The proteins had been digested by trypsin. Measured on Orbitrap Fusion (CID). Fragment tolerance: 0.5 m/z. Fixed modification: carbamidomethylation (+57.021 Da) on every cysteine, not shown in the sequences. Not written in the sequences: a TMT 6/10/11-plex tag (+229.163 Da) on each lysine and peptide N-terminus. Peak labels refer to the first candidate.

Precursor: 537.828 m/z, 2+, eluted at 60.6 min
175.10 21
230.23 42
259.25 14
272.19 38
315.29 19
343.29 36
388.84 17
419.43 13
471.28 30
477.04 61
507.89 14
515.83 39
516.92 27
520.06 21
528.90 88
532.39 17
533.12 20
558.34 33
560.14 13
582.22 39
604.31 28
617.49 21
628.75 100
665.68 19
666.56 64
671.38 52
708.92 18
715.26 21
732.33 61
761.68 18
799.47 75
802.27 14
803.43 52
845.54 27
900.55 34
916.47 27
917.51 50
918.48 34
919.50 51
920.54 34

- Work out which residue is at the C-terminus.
  It is arginine (R).

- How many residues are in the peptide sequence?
  Length: 7 residues.

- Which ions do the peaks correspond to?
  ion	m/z
y1 +R	175.10
y4²⁺ +LQT	259.25
y5 +S	604.31
y6 +Q	732.33
b1 +L	343.29
b2 +Q	471.28
b3 +S	558.34
b4 +L	671.38
b5 +Q	799.47
b6 +T	900.55
y6-NH3	715.26
a1	315.29
precursor-H2O²⁺	528.90

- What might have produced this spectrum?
  LQSLQTR
Estimated probability: 0.98

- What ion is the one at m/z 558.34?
  The identity of the m/z 558.34 peak is b3: the first 3 residues (LQS), charge 1+.